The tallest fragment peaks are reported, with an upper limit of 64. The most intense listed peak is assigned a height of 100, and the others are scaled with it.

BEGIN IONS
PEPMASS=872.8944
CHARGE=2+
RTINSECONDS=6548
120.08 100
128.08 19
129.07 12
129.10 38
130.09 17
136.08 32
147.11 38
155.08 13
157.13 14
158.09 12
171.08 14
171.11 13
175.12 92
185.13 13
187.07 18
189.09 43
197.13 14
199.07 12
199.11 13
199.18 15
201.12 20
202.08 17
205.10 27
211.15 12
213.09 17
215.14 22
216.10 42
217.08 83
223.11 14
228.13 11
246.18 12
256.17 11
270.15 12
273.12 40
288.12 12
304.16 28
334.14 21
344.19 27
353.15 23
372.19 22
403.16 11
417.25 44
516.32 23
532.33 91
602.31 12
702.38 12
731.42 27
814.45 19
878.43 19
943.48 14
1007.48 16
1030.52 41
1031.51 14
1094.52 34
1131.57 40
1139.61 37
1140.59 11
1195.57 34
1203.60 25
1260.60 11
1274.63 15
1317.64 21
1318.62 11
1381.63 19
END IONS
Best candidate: SEFGETSEM[+15.9949]SQVLER
Match probability: 99%
Runners-up: none in contention
Modifications: oxidation on M9
Chemical formula: C71H113N19O30S
Monoisotopic mass: 1743.7621 Da
Intensity explained: 47%
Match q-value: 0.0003
From protein: Probable methylmalonyl-CoA mutase, mitochondrial (mmcm-1, Q23381)
Residues: 580-594
Species: Caenorhabditis elegans
Neutral mass: 1743.774 Da
Order not shown by the fragments: S1-E2, G4-E5, S10-Q11
Peaks accounted for: 120.08 Imm-F, 158.09 y_1-NH3, 175.12 y_1, 189.09 a_2, 199.07 b_2-H2O, 217.08 b_2, 288.12 internal-GET, 304.16 y_2, 334.14 internal-EFG, 403.16 b_4-H2O, 417.25 y_3, 516.32 y_4, 731.42 y_6, 814.45 y_7-CH4SO, 878.43 y_7, 943.48 y_8-CH4SO, 1007.48 y_8, 1030.52 y_9-CH4SO, 1094.52 y_9, 1131.57 y_10-CH4SO, 1195.57 y_10, 1317.64 y_12-CH4SO, 1381.63 y_12

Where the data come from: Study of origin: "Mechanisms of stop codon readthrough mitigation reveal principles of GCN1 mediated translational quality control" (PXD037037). The study's record names Caenorhabditis elegans and Homo sapiens. Cleaved with trypsin. Tandem mass spectra were obtained on Q Exactive HF by means of HCD fragmentation.